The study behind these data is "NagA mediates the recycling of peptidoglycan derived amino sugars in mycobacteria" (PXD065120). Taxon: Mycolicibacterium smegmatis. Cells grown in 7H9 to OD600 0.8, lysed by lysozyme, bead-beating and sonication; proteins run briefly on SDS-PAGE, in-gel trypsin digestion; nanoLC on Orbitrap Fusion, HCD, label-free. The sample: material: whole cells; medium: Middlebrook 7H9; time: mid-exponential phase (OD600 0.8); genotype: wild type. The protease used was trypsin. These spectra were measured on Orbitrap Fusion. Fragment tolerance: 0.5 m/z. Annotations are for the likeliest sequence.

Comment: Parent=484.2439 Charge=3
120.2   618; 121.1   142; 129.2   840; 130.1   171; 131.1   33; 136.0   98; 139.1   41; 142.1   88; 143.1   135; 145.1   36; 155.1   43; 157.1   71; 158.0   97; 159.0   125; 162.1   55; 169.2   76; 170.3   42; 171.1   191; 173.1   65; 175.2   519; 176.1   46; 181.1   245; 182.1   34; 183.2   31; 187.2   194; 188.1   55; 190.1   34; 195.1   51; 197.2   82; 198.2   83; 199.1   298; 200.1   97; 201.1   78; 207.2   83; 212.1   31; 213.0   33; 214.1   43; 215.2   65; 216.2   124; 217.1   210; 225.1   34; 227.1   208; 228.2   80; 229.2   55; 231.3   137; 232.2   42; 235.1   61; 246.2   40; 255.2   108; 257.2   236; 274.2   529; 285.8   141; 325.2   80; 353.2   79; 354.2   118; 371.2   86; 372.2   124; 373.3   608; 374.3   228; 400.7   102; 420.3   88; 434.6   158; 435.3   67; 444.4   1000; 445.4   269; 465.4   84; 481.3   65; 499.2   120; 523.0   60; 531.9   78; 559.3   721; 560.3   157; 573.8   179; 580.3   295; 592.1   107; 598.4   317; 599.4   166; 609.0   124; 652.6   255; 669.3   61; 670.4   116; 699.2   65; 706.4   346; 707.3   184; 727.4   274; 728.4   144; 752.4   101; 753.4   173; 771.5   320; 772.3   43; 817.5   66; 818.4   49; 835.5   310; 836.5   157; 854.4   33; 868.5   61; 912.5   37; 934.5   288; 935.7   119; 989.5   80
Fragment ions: 175.2 -> y1 +R, 274.2 -> y2 +V, 373.3 -> y3 +V, 187.2 -> y3(2+), 444.4 -> y4 +A, 559.3 -> y5 +D, 706.4 -> y6 +F, 835.5 -> y7 +E, 934.5 -> y8 +V, 531.9 -> y9(2+) +K, 257.2 -> y2-17, 817.5 -> y7-18, 227.1 -> b2-18, 371.2 -> b4-18, 499.2 -> b5-18, 727.4 -> b7-18, 989.5 -> b9-18, 580.3 -> b11-18(2+), 217.1 -> a2, 120.2 -> imm F, 445.4 -> y4 M+1, 560.3 -> y5 M+1, 707.3 -> y6 M+1, 728.4 -> b7-18 M+1, 836.5 -> y7 M+1
Peptide call: EDGSKVEFDAVVR
Confidence: high
Modifications: none
Chemical formula: C62H99N17O23
Calculated monoisotopic mass: 1449.7100 Da
Error: -0.1 ppm
Explained intensity: 49%
Protein: Aconitate hydratase A (acnA, A0QX20)
Precursor neutral mass: 1449.710 Da